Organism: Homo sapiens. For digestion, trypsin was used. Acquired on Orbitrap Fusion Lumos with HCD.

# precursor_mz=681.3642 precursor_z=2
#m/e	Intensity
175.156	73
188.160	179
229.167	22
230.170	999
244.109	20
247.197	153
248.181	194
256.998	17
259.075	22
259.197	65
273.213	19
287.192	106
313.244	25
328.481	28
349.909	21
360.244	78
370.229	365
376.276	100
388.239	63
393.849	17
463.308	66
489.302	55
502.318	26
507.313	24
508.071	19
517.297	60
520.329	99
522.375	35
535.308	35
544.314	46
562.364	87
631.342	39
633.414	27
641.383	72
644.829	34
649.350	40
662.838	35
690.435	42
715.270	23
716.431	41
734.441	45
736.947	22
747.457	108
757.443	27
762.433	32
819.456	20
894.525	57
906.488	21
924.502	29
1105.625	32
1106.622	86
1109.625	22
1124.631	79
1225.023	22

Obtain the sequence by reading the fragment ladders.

For the precursor at m/z 681.3642 in charge state 2+, the neutral mass is 1360.714 Da.

Starting from water plus a proton (19.018), the y series reads from the C-terminus:
y1 376.276: +357.258 = K(+229.16)
y2 463.308: +87.032 = S
y3 520.329: +57.021 = G
y4 633.414: +113.085 = L/I
y5 690.435: +57.021 = G
y6 747.457: +57.022 = G
y7 894.525: +147.068 = F
Remaining mass between the last y ion and MH+: 467.20 = a gap, left open

Reading, N- to C-terminus: [gap 467.20]FGGLGSK(+229.16) (unresolved stretches are given as masses). L = Leu or Ile.

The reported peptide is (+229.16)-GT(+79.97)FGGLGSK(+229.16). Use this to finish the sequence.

467.20 = (+229.16)-GT(+79.97) (calculated 467.198)
Its calculated mass is 1360.716 Da, and the precursor gives 1360.714.

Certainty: 99%
Peak annotations: intact tag (230.170); a1+ (259.197); b1+ (287.192); b2-H3PO4+ (370.229); y1+ (376.276); y2+ (463.308); y3-H2O+ (502.318); b3-H3PO4+ (517.297); y3+ (520.329); b5-H3PO4+ (631.342); y4+ (633.414); y5+ (690.435); y6+ (747.457); y7+ (894.525)